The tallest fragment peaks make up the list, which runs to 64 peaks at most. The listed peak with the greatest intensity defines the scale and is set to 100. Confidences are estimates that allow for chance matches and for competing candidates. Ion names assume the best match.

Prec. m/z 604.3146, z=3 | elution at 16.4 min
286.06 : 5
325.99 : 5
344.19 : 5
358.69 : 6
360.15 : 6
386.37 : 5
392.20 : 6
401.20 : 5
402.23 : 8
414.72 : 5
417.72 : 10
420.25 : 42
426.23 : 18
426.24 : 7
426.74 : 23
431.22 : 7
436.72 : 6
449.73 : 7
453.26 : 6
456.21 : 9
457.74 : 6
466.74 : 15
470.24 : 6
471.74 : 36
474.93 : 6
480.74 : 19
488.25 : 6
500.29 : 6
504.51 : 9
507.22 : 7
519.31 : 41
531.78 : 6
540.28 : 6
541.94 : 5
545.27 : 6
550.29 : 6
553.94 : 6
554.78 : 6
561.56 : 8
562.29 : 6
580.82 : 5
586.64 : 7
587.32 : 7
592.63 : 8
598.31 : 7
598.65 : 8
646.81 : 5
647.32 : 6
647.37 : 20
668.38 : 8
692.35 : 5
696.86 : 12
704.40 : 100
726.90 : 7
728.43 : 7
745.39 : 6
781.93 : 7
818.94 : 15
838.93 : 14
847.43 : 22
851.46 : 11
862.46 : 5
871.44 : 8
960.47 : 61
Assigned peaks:
ion	m/z
y4	420.25
y5 +V	519.31
y6 +Q	647.37
y7 +G	704.40
y8 +F	851.46
y8++	426.23
y12++	562.29
y17++	818.94
y18++ +S	862.46
b4	360.15
b8	745.39
b11 +GSA	960.47
b11++	480.74
b14++ +FGQ	646.81
b18++	847.43
y4-H2O	402.23
y7-NH3++	344.19
y8-NH3++	417.72
y16-NH3++	781.93
b5-NH3	456.21
b10-H2O	871.44
b10-NH3++	436.72
b11-H2O++	471.74
b12-H2O++	545.27
b18-NH3++	838.93
precursor-H2O+++	598.31
precursor-NH3+++	598.65
b14++ isotope	647.32
Interpretation: SSGQLKSGGSAFGQVKSSV [0.99]
Mods: none; Chemical formula: C76H127N23O28; Error: -0.1 ppm; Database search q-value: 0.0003; Measured neutral mass: 1809.922 Da

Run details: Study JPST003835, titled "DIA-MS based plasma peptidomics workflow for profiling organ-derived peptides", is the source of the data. The sample was taken from Mus musculus. Sample conditions: material: muscle; extract: endogenous peptide extract. The samples were not digested with a protease. Recorded on timsTOF HT.